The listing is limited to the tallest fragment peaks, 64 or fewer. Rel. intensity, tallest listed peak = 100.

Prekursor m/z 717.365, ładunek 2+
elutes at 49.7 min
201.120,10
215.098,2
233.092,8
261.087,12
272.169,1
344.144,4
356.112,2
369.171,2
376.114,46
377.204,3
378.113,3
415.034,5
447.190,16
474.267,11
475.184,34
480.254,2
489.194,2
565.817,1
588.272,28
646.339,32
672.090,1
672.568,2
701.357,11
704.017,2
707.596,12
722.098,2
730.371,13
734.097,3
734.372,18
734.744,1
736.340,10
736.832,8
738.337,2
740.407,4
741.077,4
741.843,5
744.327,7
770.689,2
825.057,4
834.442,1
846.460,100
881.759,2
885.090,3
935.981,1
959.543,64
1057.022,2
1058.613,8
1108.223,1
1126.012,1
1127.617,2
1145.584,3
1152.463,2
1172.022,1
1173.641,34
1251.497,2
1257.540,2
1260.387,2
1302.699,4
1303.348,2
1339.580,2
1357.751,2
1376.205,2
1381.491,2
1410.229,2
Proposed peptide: MEDVIISPTATEK - almost certain
Modified residues: none
Formula: C61H104N14O23S
Monoisotopic mass: 1432.7119 Da
Backbone bonds with an ion: 7 of 12
Source protein: Large ribosomal subunit protein uL23 (rpl23, A0A1N5VYI1)
Species: Cuniculiplasma divulgatum
Order not shown by the fragments: M1-E2, P8-A10, T11-K13
Fragment annotation:
201.120,10 <?>
215.098,2 <?>
233.092,8 <?>
261.087,12 <?>
272.169,1 <?>
344.144,4 <EDV internal>
356.112,2 <?>
369.171,2 <?>
376.114,46 <b3>
377.204,3 <y3>
378.113,3 <?>
415.034,5 <?>
447.190,16 <a4>
474.267,11 <?>
475.184,34 <b4>
480.254,2 <?>
489.194,2 <?>
565.817,1 <?>
588.272,28 <b5>
646.339,32 <y6>
672.090,1 <?>
672.568,2 <?>
701.357,11 <b6>
704.017,2 <?>
707.596,12 <?>
722.098,2 <?>
730.371,13 <?>
734.097,3 <?>
734.372,18 <?>
734.744,1 <?>
736.340,10 <?>
736.832,8 <?>
738.337,2 <?>
740.407,4 <?>
741.077,4 <?>
741.843,5 <?>
744.327,7 <?>
770.689,2 <?>
825.057,4 <?>
834.442,1 <?>
846.460,100 <y8>
881.759,2 <?>
885.090,3 <?>
935.981,1 <?>
959.543,64 <y9>
1057.022,2 <?>
1058.613,8 <y10>
1108.223,1 <?>
1126.012,1 <?>
1127.617,2 <?>
1145.584,3 <?>
1152.463,2 <?>
1172.022,1 <?>
1173.641,34 <y11>
1251.497,2 <?>
1257.540,2 <?>
1260.387,2 <?>
1302.699,4 <?>
1303.348,2 <?>
1339.580,2 <?>
1357.751,2 <?>
1376.205,2 <?>
1381.491,2 <?>
1410.229,2 <?>

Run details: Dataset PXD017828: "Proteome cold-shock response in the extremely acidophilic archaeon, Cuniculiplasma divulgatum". Sampled organism(s): Cuniculiplasma divulgatum. Conditions of this sample: strain: S5 (JCM 30642T); material: cells; medium: modified DSMZ medium 88. Digestion was done with trypsin.